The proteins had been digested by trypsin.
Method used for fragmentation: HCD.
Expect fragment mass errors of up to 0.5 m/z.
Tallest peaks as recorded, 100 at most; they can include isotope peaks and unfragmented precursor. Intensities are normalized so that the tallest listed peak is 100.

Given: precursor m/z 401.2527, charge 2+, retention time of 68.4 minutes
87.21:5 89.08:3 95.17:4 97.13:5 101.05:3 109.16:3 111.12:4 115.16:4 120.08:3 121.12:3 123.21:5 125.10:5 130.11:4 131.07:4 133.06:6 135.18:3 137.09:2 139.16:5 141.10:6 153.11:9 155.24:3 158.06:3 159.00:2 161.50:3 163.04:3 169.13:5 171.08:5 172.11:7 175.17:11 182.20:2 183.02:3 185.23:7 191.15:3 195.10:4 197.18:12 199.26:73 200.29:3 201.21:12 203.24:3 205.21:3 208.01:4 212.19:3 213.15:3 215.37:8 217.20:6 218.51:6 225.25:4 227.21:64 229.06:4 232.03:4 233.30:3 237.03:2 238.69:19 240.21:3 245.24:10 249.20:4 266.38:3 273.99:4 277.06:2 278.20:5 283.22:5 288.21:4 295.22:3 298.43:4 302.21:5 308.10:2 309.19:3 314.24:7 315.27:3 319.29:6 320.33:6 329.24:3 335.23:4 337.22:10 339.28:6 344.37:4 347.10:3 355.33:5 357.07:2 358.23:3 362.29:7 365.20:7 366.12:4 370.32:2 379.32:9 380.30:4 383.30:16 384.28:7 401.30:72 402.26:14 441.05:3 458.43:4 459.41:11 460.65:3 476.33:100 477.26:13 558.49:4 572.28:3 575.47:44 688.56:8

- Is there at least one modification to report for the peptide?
  Nope.

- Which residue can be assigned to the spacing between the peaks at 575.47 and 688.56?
  Measured gap 113.09 versus residue mass 113.08: a match to leucine or isoleucine (L/I).

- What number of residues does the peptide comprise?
  Residue count: 7.

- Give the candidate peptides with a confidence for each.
  LLVPFGR
How sure: 0.99

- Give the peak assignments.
  175.17: y1 | 199.26: a2 | 227.21: b2 | 238.69: y4++ | 362.29: y3-NH3 | 379.32: y3 | 476.33: y4 | 477.26: y4 isotope | 575.47: y5 | 688.56: y6